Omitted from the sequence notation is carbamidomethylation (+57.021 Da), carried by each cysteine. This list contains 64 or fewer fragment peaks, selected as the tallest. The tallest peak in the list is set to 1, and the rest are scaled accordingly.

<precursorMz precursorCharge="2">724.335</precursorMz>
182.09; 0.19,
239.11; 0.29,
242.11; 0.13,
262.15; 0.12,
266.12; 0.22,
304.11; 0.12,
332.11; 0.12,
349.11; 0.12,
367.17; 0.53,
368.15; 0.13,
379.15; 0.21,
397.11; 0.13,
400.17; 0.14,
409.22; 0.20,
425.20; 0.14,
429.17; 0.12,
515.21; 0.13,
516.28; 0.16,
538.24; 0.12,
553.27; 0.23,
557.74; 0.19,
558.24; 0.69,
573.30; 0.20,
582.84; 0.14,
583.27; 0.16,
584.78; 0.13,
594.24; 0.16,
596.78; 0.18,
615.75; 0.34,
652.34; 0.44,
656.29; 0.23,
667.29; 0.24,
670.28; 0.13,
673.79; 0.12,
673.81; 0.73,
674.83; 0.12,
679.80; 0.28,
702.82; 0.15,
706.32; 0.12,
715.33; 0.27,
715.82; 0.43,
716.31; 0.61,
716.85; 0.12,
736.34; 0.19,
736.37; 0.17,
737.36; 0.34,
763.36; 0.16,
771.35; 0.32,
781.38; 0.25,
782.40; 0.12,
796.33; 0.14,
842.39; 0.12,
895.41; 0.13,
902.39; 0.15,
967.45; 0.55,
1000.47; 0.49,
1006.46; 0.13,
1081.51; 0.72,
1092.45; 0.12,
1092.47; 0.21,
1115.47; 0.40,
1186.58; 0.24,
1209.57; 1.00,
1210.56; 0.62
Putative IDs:
1. THQNWEVQYSR (0.99)
Modified residues: none
Formula: C63H90N20O20
Calculated mass: 1446.6640 Da
Matched intensity: 38%
Bond coverage: 8 of 10
Protein match: Protein YIF1A (YIF1A, O95070)
Protein's organism: Homo sapiens
Residues whose order the peaks leave open: Q8-Y9, S10-R11
Fragment assignments: 239.11 [b2]; 262.15 [y2]; 367.17 [b3]; 553.27 [y4]; 652.34 [y5]; 667.29 [b5]; 673.81 [y10^2]; 715.33 [precursor-H2O^2]; 715.82 [precursor-NH3^2]; 763.36 [y6-H2O]; 781.38 [y6]; 796.33 [b6]; 895.41 [b7]; 967.45 [y7]; 1081.51 [y8]; 1209.57 [y9]

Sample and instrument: Biological source: Homo sapiens. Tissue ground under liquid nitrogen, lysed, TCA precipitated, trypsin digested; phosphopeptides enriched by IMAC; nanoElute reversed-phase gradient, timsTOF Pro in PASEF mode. Proteolysis was carried out with trypsin.